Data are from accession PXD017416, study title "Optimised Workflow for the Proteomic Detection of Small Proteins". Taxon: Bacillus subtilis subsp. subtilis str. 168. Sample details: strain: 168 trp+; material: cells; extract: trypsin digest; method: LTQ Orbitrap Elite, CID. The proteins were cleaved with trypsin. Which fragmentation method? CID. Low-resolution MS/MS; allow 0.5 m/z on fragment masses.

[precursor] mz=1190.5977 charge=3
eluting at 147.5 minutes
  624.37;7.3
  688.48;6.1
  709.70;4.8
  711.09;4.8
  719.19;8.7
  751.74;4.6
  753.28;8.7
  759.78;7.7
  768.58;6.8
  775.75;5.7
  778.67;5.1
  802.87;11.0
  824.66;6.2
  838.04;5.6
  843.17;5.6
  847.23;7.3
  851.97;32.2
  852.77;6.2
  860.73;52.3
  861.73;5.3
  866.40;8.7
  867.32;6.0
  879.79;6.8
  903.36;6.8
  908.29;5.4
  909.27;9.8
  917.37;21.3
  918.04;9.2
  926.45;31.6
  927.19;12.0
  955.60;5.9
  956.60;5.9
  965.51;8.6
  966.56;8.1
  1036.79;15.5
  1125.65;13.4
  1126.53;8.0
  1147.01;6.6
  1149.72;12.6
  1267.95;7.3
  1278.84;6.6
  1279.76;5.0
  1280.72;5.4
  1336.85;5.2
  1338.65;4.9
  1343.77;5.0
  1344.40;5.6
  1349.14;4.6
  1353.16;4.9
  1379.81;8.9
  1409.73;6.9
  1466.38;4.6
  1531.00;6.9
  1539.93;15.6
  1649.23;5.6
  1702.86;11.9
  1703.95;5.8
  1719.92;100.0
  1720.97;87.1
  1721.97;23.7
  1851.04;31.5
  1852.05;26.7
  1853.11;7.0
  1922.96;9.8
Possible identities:
1. TGGNFNNHIGLPLTVLAMPENTEIAVLEMGMSAK 90%
Modifications: none
Elemental formula: C155H253N41O49S3
Calculated monoisotopic mass: 3568.7728 Da
Bond coverage: 14 of 33
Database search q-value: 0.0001
Source protein: UDP-N-acetylmuramoyl-tripeptide--D-alanyl-D-alanine ligase (murF, P96613)
Position in protein: 137-170
Organism: Bacillus subtilis
Precursor neutral mass: 3568.771 Da
Fragment matches:
624.37 y6
719.19 b14++
753.28 y7
768.58 b15++
860.73 b17++
866.40 y8
867.32 y8 M+1
955.60 b9
965.51 y9
1036.79 y10
1125.65 b11
1126.53 b11 M+1
1149.72 y11
1267.95 b24++
1278.84 y12
1343.77 b26-H2O++
1379.81 y13
1702.86 y16-NH3
1703.95 y16-NH3 M+1
1719.92 y16
1720.97 y16 M+1
1851.04 b18 or y17